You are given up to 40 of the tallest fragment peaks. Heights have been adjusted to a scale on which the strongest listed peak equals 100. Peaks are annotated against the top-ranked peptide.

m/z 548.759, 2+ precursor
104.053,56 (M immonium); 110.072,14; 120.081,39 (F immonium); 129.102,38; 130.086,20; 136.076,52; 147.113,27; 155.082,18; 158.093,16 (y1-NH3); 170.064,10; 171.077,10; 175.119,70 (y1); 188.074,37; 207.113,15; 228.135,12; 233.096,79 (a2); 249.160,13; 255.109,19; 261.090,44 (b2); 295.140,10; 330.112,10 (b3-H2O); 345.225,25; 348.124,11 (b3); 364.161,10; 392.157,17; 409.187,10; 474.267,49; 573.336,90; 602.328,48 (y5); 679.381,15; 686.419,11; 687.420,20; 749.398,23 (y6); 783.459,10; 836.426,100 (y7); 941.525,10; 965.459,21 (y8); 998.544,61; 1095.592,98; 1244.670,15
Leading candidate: MESFGEQLR, 99%
PTMs: none
Chemical formula: C46H73N13O16S
Share of listed intensity explained: 41%
Protein match: HTH-type transcriptional repressor RghR (rghR, O32236)
Residues: 1-9
Stretches of unproven order: G5-L8

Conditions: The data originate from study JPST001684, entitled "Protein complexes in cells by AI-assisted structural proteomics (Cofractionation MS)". organism=Bacillus subtilis subsp. subtilis str. 168. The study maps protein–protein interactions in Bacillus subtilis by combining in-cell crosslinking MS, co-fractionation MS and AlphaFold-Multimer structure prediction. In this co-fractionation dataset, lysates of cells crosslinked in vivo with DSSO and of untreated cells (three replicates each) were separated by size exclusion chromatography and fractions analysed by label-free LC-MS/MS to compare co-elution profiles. Recorded for this sample: strain: 168. Digestion protease: trypsin. Instrument: Q Exactive.